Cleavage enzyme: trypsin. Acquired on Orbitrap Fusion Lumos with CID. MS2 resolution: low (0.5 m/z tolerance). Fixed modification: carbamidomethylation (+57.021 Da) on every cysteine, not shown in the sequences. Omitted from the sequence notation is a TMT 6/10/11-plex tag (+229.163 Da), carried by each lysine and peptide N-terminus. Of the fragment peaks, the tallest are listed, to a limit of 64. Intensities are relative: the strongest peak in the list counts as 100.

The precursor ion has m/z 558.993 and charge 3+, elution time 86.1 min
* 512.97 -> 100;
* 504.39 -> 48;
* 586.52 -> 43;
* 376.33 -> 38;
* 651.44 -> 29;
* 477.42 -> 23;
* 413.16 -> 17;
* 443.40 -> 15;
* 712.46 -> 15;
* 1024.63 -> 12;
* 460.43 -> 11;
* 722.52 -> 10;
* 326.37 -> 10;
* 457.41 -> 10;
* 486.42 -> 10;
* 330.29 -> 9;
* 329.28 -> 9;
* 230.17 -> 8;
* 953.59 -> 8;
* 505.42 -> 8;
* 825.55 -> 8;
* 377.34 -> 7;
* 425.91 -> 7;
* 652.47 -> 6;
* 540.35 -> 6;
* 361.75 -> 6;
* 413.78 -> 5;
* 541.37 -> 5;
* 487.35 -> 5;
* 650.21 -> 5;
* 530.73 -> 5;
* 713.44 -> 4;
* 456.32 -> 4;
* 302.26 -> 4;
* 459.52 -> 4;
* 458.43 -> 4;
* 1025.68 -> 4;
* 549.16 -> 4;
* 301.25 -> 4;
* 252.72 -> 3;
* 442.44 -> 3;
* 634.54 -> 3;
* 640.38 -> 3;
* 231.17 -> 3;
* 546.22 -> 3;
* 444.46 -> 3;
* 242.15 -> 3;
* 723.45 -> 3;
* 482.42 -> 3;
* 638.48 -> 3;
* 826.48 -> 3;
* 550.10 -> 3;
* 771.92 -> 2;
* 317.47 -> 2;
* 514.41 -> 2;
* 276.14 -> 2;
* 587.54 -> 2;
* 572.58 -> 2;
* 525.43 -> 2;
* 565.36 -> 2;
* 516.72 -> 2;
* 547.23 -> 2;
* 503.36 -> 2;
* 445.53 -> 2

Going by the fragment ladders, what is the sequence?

The neutral mass of the precursor (m/z 558.993, 3+) is 1673.957 Da.

y series from the C-terminal end, starting value H2O + H+ (19.018):
y1 376.33: +357.31 = K(+229.16)
y2 504.39: +128.06 = Q
y3 651.44: +147.05 = F
y4 722.52: +71.08 = A
Step from the final y ion to the whole peptide (MH+): 952.44 = a gap, not read here

b-ion series, N-terminus onward, starting at 1.007 (a proton):
b 565.36: +564.35 = a gap, not read here
b 712.46: +147.10 = F
b 825.55: +113.09 = L/I
b 953.59: +128.04 = Q
b 1024.63: +71.04 = A
Subtracting water and the last b ion from MH+: 632.32 = a gap, not read here

Partial sequence: [564.35 Da]FLQAFQK. Mass does not tell L from I, so L stands for either.

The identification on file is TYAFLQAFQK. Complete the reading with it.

564.35: [TMT6plex]-TYA, 564.311 by calculation
Calculated mass 1673.955 Da; observed 1673.957 Da.

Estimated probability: 0.99
Peaks accounted for: y3^2+ (326.37), y1 (376.33), y1 M+1 (377.34), b5^2+ (413.16), y5^2+ (425.91), b6^2+ (477.42), y6^2+ (482.42), y2-H2O (486.42), y2 (504.39), y2 M+1 (505.42), b7^2+ (512.97), b3 (565.36), b8^2+ (586.52), y3 (651.44), y3 M+1 (652.47), b4 (712.46), b4 M+1 (713.44), y4 (722.52), y4 M+1 (723.45), b5 (825.55), b5 M+1 (826.48), b6 (953.59), b7 (1024.63), b7 M+1 (1025.68)